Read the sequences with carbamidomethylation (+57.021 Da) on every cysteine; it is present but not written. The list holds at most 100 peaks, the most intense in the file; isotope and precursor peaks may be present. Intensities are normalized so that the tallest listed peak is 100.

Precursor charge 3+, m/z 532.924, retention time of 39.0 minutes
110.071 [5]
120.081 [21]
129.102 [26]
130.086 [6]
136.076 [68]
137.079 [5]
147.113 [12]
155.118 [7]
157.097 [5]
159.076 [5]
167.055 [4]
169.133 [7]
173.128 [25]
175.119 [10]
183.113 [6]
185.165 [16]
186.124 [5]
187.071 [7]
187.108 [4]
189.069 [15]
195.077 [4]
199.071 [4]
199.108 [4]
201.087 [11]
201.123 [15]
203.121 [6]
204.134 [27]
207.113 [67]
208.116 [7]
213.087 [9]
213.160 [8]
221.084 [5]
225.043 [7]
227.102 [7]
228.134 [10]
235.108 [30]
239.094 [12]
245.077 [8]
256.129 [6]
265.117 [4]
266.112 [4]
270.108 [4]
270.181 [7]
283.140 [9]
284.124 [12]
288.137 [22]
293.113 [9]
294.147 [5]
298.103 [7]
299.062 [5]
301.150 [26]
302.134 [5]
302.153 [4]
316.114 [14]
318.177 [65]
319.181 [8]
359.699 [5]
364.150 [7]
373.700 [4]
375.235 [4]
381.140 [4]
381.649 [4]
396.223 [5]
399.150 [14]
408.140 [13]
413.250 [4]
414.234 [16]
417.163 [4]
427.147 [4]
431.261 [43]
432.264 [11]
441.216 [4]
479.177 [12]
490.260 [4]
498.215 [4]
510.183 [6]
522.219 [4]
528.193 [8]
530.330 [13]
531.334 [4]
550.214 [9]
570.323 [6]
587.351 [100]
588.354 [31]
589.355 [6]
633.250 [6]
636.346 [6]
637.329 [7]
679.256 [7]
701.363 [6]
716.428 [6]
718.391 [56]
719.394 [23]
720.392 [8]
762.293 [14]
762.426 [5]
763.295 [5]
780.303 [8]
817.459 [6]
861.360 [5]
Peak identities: y1 +K 147.11, y2 +G 204.13, y3 +N 318.18, y4 +I 431.26, y5 +V 530.33, y6 +G 587.35, y7 +M 718.39, y7^2 359.70, y8 +V 817.46, b2 +AY 235.11, b3 +E 364.15, b4 +D 479.18, b5 +A 550.21, b6 +E 679.26, b7 +T 780.30, y1-H2O 129.10, y1-NH3 130.09, y2-H2O 186.12, y2-NH3 187.11, y3-NH3 301.15, y4-H2O 413.25, y4-NH3 414.23, y6-NH3 570.32, y7-NH3 701.36, b7-H2O 762.29, b8-H2O 861.36, a2 207.11, a5 522.22, int GV 157.10, int DA-CO 159.08, int TV-CO 173.13, int TV-H2O 183.11, int VI-CO 185.17, int DA 187.07, int MG 189.07, int AE 201.09, int TV 201.12, int VI 213.16, int IN 228.13, int ED 245.08, int YE-CO 265.12, int GVI 270.18, int AET-H2O 284.12, int VMG 288.14, int YE 293.11, int EDA-H2O 298.10, int AET 302.13, int EDA 316.11, int YED 408.14, int DAET 417.16, imm. Y 136.08, imm. Y isotope 137.08, a2 isotope 208.12, y3-NH3 isotope 302.15, y3 isotope 319.18, y4 isotope 432.26, y5 isotope 531.33, y6 isotope 588.35, y6 2nd isotope 589.36, y7 isotope 719.39, y7 2nd isotope 720.39, b7-H2O isotope 763.30
Peptide call: AYEDAETVMGVINGK - firm, 99%
Formula: C68H109N17O25S; Calculated mass: 1595.7501 Da; Explained intensity: 81%; Bonds covered: 13 of 14; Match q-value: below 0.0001; From protein: 30S ribosomal protein S1 (rpsA, B6EIY0); Precursor neutral mass: 1595.750 Da

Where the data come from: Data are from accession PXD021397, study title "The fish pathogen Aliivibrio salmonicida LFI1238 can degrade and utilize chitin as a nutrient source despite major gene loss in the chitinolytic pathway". The sample was obtained from Aliivibrio salmonicida LFI1238. Cleavage enzyme: trypsin. The measurements used Q Exactive as the mass spectrometer and HCD for fragmentation.